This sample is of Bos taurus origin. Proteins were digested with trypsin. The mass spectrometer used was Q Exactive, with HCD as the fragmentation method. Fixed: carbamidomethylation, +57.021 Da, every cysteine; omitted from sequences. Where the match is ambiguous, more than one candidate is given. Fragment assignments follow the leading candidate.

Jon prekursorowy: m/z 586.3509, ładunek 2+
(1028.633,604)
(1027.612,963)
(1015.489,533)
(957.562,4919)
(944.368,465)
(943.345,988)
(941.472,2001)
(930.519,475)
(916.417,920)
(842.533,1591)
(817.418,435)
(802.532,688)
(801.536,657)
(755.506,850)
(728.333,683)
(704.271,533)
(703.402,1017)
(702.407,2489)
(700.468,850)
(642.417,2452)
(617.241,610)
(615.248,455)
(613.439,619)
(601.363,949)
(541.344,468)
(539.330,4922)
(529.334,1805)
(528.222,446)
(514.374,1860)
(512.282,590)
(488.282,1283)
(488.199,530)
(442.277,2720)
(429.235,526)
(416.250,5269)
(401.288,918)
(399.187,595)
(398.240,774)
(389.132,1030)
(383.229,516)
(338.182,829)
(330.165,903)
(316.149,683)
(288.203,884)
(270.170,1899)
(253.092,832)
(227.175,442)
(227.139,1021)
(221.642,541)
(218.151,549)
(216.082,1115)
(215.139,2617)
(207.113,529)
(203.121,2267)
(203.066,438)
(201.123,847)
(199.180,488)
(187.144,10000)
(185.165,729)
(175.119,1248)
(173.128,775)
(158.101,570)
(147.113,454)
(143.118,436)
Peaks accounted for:
| m/z | ion |
|---|---|
| 147.113 | y1 |
| 187.144 | a2 |
| 199.180 | internal LL-CO |
| 201.123 | y2-NH3 |
| 203.066 | internal DS |
| 215.139 | b2 |
| 218.151 | y2 |
| 227.175 | internal LL |
| 316.149 | internal LDS |
| 330.165 | b3 |
| 383.229 | internal LPTA |
| 398.240 | y4-H2O |
| 399.187 | b4-H2O |
| 416.250 | y4 |
| 429.235 | internal LDSL |
| 529.334 | y5 |
| 642.417 | y6 |
| 755.506 | y7 |
| 842.533 | y8 |
| 957.562 | y9 |
Matches:
#1 TLDSLLLPTAK | 99%
Molecular formula: C53H94N12O17
Calculated mass: 1170.6860 Da
Cleavages seen: 8 of 10
Protein match: IQ motif containing GTPase activating protein 2 (IQGAP2, A0AAA9TLU6)
Location: 476-486
Organism: Bos taurus
Observed mass: 1170.687 Da
Likely co-fragmented peptide: LSFQHDPETSVLILR (3+), giving y1 175.119, y2 288.203, y3 401.288, y4 514.374, y5 613.439, y6 700.468, b6 728.333, y9 1027.612